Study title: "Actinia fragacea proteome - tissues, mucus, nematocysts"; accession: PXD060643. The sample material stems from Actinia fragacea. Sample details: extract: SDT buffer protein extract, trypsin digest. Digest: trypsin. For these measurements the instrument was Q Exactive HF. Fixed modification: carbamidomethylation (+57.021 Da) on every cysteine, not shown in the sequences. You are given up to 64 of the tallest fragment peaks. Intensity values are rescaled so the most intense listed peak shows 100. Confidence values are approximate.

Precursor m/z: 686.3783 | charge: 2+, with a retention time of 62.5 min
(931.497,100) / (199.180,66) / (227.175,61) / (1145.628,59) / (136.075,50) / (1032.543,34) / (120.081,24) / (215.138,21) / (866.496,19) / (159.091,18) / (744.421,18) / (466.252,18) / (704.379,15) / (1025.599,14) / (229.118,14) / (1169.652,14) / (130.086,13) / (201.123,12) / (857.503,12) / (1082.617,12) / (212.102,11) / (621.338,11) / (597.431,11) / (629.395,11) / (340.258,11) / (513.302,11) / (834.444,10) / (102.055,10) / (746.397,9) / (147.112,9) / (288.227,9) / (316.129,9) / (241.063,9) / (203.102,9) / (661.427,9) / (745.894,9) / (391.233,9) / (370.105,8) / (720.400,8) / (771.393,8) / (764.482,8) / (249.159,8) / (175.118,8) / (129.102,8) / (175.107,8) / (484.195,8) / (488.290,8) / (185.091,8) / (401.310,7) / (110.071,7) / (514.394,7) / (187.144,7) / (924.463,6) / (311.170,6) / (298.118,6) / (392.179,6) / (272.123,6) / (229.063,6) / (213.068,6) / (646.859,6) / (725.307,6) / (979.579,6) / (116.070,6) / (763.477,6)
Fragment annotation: 744.421 is y6; 1025.599 is y9; 1169.652 is y11; 857.503 is y7; 1082.617 is y10; 629.395 is y5; 513.302 is y9++; 203.102 is b2; 175.118 is y1; 175.107 is a2; 185.091 is b2-H2O; 272.123 is b3-H2O
ID: TTSGPALDLDILR
Match confidence: 90%
Monoisotopic mass: 1370.7405 Da
Mass error: +1.1 ppm
Intensity explained: 14%
Protein: Large proline-rich protein BAG6 (LOC116291962, A0A6P8HQV2)